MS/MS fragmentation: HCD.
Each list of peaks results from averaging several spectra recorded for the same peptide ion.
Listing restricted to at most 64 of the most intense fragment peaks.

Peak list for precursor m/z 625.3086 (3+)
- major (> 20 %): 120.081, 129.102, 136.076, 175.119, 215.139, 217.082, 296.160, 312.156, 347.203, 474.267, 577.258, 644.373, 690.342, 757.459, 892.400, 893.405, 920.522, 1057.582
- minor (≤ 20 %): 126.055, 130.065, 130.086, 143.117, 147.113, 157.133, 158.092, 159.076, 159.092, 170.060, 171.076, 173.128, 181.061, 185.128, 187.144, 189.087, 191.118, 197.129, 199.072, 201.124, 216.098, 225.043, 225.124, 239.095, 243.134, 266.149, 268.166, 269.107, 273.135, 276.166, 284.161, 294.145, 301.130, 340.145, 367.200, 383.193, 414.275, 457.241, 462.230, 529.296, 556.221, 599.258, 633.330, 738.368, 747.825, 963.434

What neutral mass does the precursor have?
First m/z − 1.00728, then × 3: 1872.904 Da.

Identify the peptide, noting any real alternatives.
E(-18.01)SLASEAM(+15.99)HYLGIPTTR
Est. probability: 0.99
Also possible: none found

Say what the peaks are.
136.076 (Y immonium) | 157.133 (internal LA-CO) | 158.092 (y1-NH3) | 159.076 (internal AS) | 171.076 (a2) | 173.128 (internal SL-CO) | 175.119 (y1) | 181.061 (b2-H2O) | 185.128 (internal LA) | 189.087 (internal SE-CO) | 199.072 (b2) | 201.124 (internal SL) | 217.082 (internal SE) | 268.166 (internal GIP) | 273.135 (internal HY-CO) | 276.166 (y2) | 284.161 (a3) | 294.145 (b3-H2O) | 301.130 (internal HY) | 312.156 (b3) | 383.193 (b4) | 457.241 (y4-NH3) | 474.267 (y4) | 529.296 (y9^2) | 644.373 (y6) | 757.459 (y7) | 920.522 (y8) | 1057.582 (y9)

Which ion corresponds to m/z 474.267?
That's y4 at m/z 474.267, in other words the last 4 residues (PTTR), charge 1+.

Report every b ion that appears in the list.
b2, b3 and b4.